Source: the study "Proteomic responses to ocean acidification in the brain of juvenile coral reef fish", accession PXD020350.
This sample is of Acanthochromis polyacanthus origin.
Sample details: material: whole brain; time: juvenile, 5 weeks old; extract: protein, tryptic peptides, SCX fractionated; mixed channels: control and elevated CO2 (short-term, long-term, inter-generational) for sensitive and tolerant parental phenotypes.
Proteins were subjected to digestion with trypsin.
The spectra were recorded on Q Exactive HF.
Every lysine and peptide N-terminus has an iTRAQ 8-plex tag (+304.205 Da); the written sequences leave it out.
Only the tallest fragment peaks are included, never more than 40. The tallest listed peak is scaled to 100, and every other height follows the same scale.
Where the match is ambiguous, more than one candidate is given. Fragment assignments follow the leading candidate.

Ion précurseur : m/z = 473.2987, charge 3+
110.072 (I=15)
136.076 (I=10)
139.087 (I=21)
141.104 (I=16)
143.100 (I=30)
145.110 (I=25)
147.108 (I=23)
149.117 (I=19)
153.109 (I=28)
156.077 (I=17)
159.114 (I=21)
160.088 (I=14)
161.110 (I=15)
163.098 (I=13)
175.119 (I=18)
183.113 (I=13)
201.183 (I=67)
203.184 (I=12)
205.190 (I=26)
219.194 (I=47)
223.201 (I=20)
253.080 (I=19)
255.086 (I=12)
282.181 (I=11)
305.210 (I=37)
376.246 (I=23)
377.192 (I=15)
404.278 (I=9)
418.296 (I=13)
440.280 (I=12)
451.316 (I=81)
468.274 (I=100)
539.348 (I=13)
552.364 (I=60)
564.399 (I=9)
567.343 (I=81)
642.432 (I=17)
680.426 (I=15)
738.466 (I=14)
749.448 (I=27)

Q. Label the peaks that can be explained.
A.
m/z 451.316: y1
m/z 552.364: y2
m/z 738.466: y4
m/z 468.274: b1
m/z 567.343: b2
m/z 680.426: b3
m/z 749.448: b4-H2O
m/z 440.280: a1
m/z 539.348: a2
m/z 136.076: Imm-Y
m/z 305.210: whole tag

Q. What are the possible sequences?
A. YVISVTK
Match probability: 99%

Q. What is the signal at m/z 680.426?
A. The signal at m/z 680.426 is annotated b3: the first 3 residues (YVI), charge 1+.

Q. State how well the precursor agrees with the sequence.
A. theoretical_mz=473.3007; error=-4.2 ppm.

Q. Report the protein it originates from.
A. Ependymin-like (A0A3Q1EKU7), residues 148 to 154.

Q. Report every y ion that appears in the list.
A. y1, y2 and y4.